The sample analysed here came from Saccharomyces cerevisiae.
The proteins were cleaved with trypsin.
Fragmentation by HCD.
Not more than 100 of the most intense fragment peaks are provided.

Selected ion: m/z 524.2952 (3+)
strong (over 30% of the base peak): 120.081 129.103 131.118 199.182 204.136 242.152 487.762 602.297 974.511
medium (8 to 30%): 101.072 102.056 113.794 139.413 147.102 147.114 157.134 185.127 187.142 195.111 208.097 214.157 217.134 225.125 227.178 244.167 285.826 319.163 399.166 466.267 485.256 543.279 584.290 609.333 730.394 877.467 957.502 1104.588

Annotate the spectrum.
immonium Q = 101.072; immonium E = 102.056; immonium F = 120.081; y1-H2O = 129.103; y1 = 147.114; LL-CO internal = 199.182; y2 = 204.136; a2 = 214.157; b2-NH3 = 225.125; LL internal = 227.178; b2 = 242.152; y3 = 319.163; PWN(deam) internal = 399.166; y8^2 = 487.762; y9-H2O^2 = 543.279; y5 = 602.297; y6 = 730.394; y7 = 877.467; y8 = 974.511

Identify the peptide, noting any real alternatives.
LQLLEPFKPWN(deam)GK
ID confidence: high